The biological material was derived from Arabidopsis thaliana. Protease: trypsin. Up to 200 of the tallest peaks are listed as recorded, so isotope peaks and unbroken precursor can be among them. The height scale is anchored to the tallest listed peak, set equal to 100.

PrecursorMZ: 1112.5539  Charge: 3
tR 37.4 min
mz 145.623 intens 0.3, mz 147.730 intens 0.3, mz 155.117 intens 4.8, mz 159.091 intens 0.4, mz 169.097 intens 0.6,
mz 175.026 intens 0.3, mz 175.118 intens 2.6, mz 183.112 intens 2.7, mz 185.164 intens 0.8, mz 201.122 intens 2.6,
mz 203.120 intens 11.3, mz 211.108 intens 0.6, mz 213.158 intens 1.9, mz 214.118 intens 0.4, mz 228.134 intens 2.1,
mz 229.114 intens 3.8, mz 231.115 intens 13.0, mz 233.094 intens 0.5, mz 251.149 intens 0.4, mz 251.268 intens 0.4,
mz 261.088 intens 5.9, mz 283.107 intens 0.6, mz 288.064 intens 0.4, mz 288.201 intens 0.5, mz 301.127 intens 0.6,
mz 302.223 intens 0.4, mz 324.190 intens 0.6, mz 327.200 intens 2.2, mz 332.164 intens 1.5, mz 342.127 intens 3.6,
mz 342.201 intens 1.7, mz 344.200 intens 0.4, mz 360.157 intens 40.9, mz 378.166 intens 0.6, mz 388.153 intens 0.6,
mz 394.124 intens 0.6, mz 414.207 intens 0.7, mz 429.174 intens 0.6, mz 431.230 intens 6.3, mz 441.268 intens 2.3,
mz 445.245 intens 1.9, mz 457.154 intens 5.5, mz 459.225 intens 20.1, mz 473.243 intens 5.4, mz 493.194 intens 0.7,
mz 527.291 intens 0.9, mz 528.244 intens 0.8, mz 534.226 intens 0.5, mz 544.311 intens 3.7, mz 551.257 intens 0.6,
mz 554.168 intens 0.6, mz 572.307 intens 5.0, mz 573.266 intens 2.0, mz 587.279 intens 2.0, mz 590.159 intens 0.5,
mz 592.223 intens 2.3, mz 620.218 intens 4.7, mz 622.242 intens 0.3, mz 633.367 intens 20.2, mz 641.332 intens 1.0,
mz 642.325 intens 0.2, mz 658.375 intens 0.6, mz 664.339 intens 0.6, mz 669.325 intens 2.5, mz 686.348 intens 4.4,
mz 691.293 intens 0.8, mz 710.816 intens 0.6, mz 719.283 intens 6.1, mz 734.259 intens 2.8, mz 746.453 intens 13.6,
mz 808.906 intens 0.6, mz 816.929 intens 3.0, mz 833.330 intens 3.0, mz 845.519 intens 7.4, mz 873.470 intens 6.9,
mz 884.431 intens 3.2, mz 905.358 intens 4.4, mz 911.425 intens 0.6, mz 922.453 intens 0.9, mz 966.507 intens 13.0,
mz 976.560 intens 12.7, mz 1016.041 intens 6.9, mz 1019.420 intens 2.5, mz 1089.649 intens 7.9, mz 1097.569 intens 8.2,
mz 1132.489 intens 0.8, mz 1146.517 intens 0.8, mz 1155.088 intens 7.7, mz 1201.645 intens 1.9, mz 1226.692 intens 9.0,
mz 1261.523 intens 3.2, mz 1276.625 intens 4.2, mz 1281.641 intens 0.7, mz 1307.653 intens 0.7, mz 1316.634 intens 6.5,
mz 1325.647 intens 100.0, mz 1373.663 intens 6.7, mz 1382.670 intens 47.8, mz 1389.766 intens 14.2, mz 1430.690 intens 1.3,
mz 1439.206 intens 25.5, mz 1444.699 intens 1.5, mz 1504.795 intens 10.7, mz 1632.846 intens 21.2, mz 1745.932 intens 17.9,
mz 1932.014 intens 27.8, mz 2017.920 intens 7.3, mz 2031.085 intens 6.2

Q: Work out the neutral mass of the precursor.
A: Applying (m/z − 1.00728) × 3 yields 3334.640 Da.

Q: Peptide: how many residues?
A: Residues: 27.

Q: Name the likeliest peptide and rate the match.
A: VMEVINPEDDYVWIQDYHLMVLPTFLR
Conf.: 99%

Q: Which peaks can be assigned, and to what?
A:
| m/z | ion |
|---|---|
| 159.091 | immonium W |
| 175.118 | y1 |
| 185.164 | internal-VI-CO |
| 203.120 | a2 |
| 213.158 | internal-VI |
| 228.134 | internal-IN |
| 231.115 | b2 |
| 233.094 | internal-ME-CO |
| 251.149 | internal-HL |
| 261.088 | internal-ME |
| 288.201 | y2 |
| 301.127 | internal-YH |
| 324.190 | internal-EVI-H2O |
| 327.200 | internal-VIN |
| 332.164 | a3 |
| 342.127 | internal-PED |
| 342.201 | internal-EVI |
| 344.200 | internal-LMV |
| 360.157 | b3 |
| 378.166 | internal-DYV |
| 394.124 | internal-DDY |
| 431.230 | a4 |
| 457.154 | internal-PEDD |
| 459.225 | b4 |
| 473.243 | internal-MEVI |
| 493.194 | internal-DDYV |
| 544.311 | a5 |
| 572.307 | b5 |
| 620.218 | internal-PEDDY |
| 633.367 | y5 |
| 669.325 | b6-NH3 |
| 686.348 | b6 |
| 719.283 | internal-PEDDYV |
| 746.453 | y6 |
| 816.929 | y13++ |
| 845.519 | y7 |
| 873.470 | y14++ |
| 966.507 | y15++ |
| 976.560 | y8 |
| 1016.041 | y16++ |
| 1089.649 | y9 |
| 1097.569 | y17++ |
| 1155.088 | y18++ |
| 1226.692 | y10 |
| 1316.634 | y21-H2O++ |
| 1325.647 | y21++ |
| 1373.663 | y22-H2O++ |
| 1382.670 | y22++ |
| 1389.766 | y11 |
| 1430.690 | y23-NH3++ |
| 1439.206 | y23++ |
| 1504.795 | y12 |
| 1632.846 | y13 |
| 1745.932 | y14 |
| 1932.014 | y15 |
| 2031.085 | y16 |

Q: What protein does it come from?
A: Probable alpha,alpha-trehalose-phosphate synthase [UDP-forming] 8 (TPS8, Q0WUI9), residues 189 to 215 (not unique: other genes encoding it, 3).

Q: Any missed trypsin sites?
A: Zero missed sites.